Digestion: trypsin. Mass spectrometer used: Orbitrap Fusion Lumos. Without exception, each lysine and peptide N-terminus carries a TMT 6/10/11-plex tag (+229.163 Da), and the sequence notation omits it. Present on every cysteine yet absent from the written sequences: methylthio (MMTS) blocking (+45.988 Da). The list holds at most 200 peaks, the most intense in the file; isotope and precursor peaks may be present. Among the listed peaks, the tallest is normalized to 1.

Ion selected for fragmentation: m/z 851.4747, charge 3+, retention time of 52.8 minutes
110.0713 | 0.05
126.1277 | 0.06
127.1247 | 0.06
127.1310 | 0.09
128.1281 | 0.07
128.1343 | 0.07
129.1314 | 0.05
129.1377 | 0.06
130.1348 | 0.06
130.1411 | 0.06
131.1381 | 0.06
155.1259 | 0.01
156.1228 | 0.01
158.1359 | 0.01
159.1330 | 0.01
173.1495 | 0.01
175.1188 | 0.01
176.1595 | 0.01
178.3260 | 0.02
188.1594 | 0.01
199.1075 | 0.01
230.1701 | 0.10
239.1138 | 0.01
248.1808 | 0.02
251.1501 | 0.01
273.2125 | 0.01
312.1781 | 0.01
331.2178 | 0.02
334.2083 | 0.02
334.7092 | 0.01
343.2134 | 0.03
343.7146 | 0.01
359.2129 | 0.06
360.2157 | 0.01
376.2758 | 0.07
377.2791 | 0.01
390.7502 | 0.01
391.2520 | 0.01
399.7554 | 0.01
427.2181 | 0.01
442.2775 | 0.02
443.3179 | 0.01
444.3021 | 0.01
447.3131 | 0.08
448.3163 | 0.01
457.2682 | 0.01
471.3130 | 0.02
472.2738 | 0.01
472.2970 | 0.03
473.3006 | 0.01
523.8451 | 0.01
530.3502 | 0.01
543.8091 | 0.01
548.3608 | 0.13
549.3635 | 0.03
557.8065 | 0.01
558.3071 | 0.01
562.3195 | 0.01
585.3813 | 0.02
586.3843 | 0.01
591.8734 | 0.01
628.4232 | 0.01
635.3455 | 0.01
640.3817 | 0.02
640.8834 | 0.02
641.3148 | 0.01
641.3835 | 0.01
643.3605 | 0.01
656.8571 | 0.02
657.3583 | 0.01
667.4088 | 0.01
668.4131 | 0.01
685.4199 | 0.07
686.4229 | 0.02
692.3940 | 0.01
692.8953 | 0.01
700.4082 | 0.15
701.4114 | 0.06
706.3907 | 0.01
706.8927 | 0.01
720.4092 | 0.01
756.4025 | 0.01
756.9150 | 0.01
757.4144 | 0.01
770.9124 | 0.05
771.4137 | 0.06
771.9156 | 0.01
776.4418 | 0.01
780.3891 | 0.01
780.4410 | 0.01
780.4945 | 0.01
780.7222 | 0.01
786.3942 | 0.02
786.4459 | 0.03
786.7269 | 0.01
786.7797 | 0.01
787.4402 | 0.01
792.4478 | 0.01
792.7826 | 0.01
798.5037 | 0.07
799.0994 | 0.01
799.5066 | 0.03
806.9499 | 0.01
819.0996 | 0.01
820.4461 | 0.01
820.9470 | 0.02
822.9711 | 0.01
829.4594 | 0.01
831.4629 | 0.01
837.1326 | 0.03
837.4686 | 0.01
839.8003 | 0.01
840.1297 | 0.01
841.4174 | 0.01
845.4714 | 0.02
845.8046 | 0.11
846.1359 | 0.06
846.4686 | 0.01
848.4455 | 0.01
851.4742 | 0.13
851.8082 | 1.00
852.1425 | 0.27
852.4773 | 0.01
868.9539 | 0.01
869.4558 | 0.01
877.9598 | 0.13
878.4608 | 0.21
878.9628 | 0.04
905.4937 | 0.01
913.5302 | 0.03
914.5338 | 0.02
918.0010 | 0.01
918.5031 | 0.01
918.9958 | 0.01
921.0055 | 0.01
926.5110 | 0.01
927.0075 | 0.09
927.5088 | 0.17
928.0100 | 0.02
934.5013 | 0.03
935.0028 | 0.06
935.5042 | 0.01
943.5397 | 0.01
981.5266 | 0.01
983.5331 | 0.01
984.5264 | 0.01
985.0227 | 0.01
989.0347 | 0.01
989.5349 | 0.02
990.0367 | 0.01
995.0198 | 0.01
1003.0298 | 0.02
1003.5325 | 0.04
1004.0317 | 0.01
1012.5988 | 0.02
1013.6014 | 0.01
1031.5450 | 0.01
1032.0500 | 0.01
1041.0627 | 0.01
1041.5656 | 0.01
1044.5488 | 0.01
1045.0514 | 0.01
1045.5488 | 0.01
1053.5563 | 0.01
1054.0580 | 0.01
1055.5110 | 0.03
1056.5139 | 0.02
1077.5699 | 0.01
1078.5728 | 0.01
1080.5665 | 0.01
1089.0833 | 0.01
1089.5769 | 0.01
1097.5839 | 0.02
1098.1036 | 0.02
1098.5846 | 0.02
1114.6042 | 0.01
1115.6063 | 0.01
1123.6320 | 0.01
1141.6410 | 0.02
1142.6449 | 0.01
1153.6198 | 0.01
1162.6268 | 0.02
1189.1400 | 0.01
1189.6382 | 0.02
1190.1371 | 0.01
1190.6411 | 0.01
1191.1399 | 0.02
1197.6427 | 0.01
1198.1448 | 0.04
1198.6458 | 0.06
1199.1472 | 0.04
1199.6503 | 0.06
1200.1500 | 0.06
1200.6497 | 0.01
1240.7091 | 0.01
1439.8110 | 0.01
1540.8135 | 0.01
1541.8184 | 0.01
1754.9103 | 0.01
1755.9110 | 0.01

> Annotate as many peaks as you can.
{"376.2758": "y1+", "447.3131": "y2+", "548.3608": "y3+", "685.4199": "y4+", "343.2134": "y4++", "798.5037": "y5+", "399.7554": "y5++", "913.5302": "y6+", "457.2682": "y6++", "1012.5988": "y7+", "1141.6410": "y8+", "1240.7091": "y9+", "927.0075": "y15++", "1041.0627": "y17++", "359.2129": "b1+", "472.2970": "b2+", "585.3813": "b3+", "700.4082": "b4+", "943.5397": "b6+", "472.2738": "b6++", "1114.6042": "b8+", "557.8065": "b8++", "656.8571": "b10++", "706.3907": "b11++", "1540.8135": "b12+", "770.9124": "b12++", "820.4461": "b13++", "1754.9103": "b14+", "877.9598": "b14++", "934.5013": "b15++", "1003.0298": "b16++", "1053.5563": "b17++", "1089.0833": "b18++", "530.3502": "y3-H2O+", "667.4088": "y4-H2O+", "334.2083": "y4-H2O++", "780.4945": "y5-H2O+", "390.7502": "y5-H2O++", "1123.6320": "y8-H2O+", "562.3195": "y8-H2O++", "918.0010": "y15-H2O++", "918.5031": "y15-NH3++", "1032.0500": "y17-H2O++", "926.5110": "b6-NH3+", "983.5331": "b7-NH3+", "868.9539": "b14-H2O++", "1044.5488": "b17-H2O++", "1045.0514": "b17-NH3++", "1080.5665": "b18-NH3++", "331.2178": "a1+", "444.3021": "a2+", "845.4714": "precursor-H2O+++", "845.8046": "precursor-NH3+++", "851.4742": "precursor+++", "199.1075": "int(PT)", "239.1138": "int(HT)", "251.1501": "int(LH)", "427.2181": "int(PTVE)", "641.3148": "int(PTVEVD)", "110.0713": "imm(H)", "230.1701": "intact tag", "126.1277": "reporter ion", "127.1247": "reporter ion", "127.1310": "reporter ion", "128.1281": "reporter ion", "128.1343": "reporter ion", "129.1314": "reporter ion", "129.1377": "reporter ion", "130.1348": "reporter ion", "130.1411": "reporter ion", "131.1381": "reporter ion", "334.7092": "y4-H2O++ isotope", "343.7146": "y4++ isotope", "360.2157": "b1+ isotope", "377.2791": "y1+ isotope", "391.2520": "y5-H2O++ isotope", "448.3163": "y2+ isotope", "473.3006": "b2+ isotope", "549.3635": "y3+ isotope", "558.3071": "b8++ isotope", "586.3843": "b3+ isotope", "657.3583": "b10++ isotope", "668.4131": "y4-H2O+ isotope", "686.4229": "y4+ isotope", "701.4114": "b4+ isotope", "706.8927": "b11++ isotope", "771.4137": "b12++ isotope", "771.9156": "b12++ 2nd isotope", "799.5066": "y5+ isotope", "820.9470": "b13++ isotope", "846.1359": "precursor-NH3+++ isotope", "846.4686": "precursor-NH3+++ 2nd isotope", "869.4558": "b14-H2O++ isotope", "878.4608": "b14++ isotope", "878.9628": "b14++ 2nd isotope", "914.5338": "y6+ isotope", "927.5088": "y15++ isotope", "928.0100": "y15++ 2nd isotope", "935.0028": "b15++ isotope", "935.5042": "b15++ 2nd isotope", "1003.5325": "b16++ isotope", "1004.0317": "b16++ 2nd isotope", "1013.6014": "y7+ isotope", "1045.5488": "b17-NH3++ isotope", "1054.0580": "b17++ isotope", "1115.6063": "b8+ isotope", "1142.6449": "y8+ isotope", "1541.8184": "b12+ isotope", "1755.9110": "b14+ isotope"}

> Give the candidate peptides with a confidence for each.
EILDSRGNPTVEVDLHTAK
Assignment confidence: 99%

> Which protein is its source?
Beta-enolase (Eno3, P21550), residues 10 to 28.

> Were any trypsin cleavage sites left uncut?
1 (after R6).